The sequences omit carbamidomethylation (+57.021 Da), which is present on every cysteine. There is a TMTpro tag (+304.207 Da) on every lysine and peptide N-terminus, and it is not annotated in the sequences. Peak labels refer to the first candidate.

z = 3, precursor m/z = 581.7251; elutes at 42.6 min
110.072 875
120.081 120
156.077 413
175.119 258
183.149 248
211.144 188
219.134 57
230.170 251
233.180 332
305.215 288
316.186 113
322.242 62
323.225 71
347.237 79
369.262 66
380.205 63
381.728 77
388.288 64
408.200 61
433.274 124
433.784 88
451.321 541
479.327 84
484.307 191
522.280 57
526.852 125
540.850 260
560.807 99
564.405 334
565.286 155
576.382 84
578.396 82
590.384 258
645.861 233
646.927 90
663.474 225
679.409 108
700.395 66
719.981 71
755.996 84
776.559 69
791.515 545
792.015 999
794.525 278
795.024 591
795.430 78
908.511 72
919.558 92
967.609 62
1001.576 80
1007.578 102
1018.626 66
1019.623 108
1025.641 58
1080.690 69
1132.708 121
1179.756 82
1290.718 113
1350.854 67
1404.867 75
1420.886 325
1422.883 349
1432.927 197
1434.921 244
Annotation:
y1	451.321
y2	564.405
y3	663.474
y4	776.559
b1++	369.262
b2++	433.784
b3	967.609
b3++	484.307
b4	1080.690
b4++	540.850
b5	1179.756
b5++	590.384
b6++	646.927
intact tag	305.215
Match: KETIVLK 0.85 / KETLVLK 0.15
PTMs: only the fixed ones
Precursor mass error: +2.7 ppm
Intensity explained: 22%
Backbone bonds with an ion: 6 of 6
Observed mass: 1742.153 Da
Order not shown by the fragments: none

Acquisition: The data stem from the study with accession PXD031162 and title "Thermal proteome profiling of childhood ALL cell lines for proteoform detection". The analysed material came from Homo sapiens. Sample conditions: material: cells; health: childhood B cell precursor acute lymphoblastic leukemia; extract: soluble protein after heat treatment; fraction: 55. The protein sample was treated with trypsin for digestion. MS2 spectra: HCD, acquired on Q Exactive HF.